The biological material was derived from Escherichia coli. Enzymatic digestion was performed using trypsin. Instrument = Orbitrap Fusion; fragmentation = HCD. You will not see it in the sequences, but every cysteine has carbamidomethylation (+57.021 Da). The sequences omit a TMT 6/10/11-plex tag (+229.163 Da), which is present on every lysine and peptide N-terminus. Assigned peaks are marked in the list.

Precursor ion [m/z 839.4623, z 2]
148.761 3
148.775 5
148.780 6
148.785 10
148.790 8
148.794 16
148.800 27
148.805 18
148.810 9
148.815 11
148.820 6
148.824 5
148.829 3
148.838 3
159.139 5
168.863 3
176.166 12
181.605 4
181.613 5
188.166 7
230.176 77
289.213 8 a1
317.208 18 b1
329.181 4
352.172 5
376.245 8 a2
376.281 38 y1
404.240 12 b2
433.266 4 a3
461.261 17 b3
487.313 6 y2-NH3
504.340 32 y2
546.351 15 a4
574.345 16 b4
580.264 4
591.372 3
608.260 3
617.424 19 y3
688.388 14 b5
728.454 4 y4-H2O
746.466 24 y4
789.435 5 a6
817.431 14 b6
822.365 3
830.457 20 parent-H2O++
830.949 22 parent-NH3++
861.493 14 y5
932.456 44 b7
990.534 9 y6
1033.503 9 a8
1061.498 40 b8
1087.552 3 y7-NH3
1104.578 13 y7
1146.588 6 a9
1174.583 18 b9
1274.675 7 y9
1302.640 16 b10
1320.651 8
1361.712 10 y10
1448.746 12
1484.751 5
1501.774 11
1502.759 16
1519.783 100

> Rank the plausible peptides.
SSGLNEDEIQK, very strong, 99%

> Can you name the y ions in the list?
y1, y2, y3, y4, y5, y6, y7, y9 and y10.

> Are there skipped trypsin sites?
None present.